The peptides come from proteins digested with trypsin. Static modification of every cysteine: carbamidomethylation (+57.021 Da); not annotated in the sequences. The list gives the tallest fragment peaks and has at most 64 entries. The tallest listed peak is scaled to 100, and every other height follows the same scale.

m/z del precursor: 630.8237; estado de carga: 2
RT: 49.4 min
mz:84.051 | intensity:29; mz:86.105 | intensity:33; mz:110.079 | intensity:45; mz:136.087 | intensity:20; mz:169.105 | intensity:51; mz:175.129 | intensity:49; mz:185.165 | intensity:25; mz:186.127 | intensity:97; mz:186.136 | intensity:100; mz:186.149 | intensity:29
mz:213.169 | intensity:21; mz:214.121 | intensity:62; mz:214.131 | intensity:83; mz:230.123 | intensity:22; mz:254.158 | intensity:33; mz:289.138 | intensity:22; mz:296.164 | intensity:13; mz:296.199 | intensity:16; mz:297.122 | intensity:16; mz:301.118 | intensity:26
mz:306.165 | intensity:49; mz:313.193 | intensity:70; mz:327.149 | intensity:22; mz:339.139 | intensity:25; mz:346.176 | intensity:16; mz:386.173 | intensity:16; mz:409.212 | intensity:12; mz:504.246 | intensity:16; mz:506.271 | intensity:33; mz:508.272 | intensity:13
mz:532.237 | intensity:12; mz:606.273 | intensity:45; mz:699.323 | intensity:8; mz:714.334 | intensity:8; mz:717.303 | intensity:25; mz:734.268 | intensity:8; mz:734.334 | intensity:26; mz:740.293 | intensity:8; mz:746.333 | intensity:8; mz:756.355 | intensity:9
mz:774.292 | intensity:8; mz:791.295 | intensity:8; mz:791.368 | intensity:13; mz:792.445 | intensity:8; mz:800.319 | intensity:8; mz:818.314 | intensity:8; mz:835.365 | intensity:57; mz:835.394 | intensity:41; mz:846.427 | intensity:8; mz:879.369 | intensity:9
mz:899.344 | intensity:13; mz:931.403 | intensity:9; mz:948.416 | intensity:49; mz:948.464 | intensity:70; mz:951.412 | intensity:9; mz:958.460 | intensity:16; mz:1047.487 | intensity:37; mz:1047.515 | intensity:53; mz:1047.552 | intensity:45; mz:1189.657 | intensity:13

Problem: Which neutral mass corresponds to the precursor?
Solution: M = (m/z − 1.00728) × 2 = 1259.633 Da.

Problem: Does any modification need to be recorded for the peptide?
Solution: The answer is no.

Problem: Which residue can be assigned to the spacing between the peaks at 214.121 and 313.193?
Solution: The two peaks differ by 99.072; this matches valine (V), residue mass 99.068.

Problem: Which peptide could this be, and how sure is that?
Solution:
#1 NVVITQGNEMR | near certain, 99%

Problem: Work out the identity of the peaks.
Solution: 186.127 a_2+, 313.193 b_3+, 948.464 y_8+, 214.121 b_2+, 306.165 y_2+, 606.273 y_5+, 835.394 y_7+, 301.118 int(GNE), 734.334 y_6+, 717.303 y_6-NH3+, 289.138 y_2-NH3+, 296.164 b_3-NH3+

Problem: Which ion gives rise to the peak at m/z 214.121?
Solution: m/z 214.121, ion b_2+, the first 2 residues (NV), charge 1+.